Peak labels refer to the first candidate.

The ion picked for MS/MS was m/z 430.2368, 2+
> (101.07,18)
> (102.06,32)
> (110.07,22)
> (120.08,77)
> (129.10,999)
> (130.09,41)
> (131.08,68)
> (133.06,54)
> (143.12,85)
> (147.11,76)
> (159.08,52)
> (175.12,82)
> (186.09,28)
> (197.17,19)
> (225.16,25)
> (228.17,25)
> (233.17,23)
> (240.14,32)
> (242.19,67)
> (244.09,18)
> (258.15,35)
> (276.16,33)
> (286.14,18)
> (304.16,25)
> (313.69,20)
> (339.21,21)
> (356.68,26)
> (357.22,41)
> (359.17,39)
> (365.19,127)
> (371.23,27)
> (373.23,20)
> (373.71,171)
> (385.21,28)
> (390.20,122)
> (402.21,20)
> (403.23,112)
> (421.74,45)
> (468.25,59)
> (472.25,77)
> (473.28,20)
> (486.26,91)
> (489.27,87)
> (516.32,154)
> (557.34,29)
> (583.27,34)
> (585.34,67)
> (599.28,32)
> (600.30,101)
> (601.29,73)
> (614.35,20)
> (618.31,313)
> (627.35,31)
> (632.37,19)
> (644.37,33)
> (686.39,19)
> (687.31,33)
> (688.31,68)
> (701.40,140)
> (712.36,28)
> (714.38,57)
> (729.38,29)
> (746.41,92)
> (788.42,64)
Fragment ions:
175.12 y1 +R
304.16 y2 +E
403.23 y3 +V
516.32 y4 +I
644.37 y5 +Q
701.40 y6 +G
788.42 y7 +S
159.08 b2 +AS
627.35 y5-NH3
313.69 y5-H2O²⁺
131.08 a2
101.07 Imm-Q
102.06 Imm-E
Best candidate: ASGQIVER, 99%
Mods: none
Error: +3.6 ppm
Explained intensity: 18%
Backbone bonds with an ion: 7 of 7
Source protein: Replicative DNA helicase (DEACI_0411, A0A8S0VVM0)
Organism: Acididesulfobacillus acetoxydans
Order not shown by the fragments: none

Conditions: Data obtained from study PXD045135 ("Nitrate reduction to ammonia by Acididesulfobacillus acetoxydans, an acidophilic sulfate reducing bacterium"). Source species: Acididesulfobacillus acetoxydans. Sample conditions: strain: DSM 29876; material: cells; medium: anoxic basal medium with glycerol and yeast extract; time: mid-exponential phase; treatment: nitrate as electron acceptor (20 mM nitrate). The proteins had been digested by trypsin. Fragment spectra were generated by HCD and measured on Orbitrap Exploris 480.